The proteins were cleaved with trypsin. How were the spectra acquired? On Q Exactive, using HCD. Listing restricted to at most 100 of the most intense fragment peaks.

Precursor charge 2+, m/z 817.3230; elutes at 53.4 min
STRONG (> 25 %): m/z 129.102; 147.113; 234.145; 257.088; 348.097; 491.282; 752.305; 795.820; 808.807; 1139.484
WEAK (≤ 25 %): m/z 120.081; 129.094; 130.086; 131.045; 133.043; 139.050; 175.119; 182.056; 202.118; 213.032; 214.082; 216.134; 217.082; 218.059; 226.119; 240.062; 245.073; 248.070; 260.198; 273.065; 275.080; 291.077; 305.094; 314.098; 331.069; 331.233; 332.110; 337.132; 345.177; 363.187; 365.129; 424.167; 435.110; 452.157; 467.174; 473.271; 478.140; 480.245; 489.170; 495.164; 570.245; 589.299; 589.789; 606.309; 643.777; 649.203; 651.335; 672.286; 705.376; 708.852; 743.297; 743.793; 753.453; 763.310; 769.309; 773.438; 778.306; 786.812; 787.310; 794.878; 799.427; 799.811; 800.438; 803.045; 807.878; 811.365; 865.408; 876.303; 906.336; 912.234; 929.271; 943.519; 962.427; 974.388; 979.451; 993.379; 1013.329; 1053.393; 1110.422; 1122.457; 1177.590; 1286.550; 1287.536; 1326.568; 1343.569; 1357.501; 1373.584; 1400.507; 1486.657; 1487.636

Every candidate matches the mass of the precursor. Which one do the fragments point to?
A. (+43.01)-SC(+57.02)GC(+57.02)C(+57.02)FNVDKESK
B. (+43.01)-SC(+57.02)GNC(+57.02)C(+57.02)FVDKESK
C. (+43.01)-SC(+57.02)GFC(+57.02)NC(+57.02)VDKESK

(C)

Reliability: 90%
Fragment matches: y1 (147.113), y2 (234.145), y3 (363.187), y4 (491.282), y5 (606.309), y6 (705.376), y7 (865.408), y8 (979.451), y9 (1139.484), y9++ (570.245), y10 (1286.550), y10++ (643.777), y11 (1343.569), y11++ (672.286), y12++ (752.305), b1 (131.045), b2 (291.077), b3 (348.097), b4 (495.164), b7 (929.271), b11 (1400.507), y1-H2O (129.102), y1-NH3 (130.086), y2-H2O (216.134), y3-H2O (345.177), y4-H2O (473.271), y8-NH3 (962.427), y9-NH3 (1122.457), y12-H2O++ (743.297), y12-NH3++ (743.793), b2-H2O (273.065), b7-NH3 (912.234), a4 (467.174), precursor-NH3++ (808.807), int(ES) (217.082), int(C(+57.02)G) (218.059), int(C(+57.02)N) (275.080), int(C(+57.02)GF) (365.129), int(C(+57.02)NC(+57.02)) (435.110), immonium F (120.081), immonium C(cam) (133.043)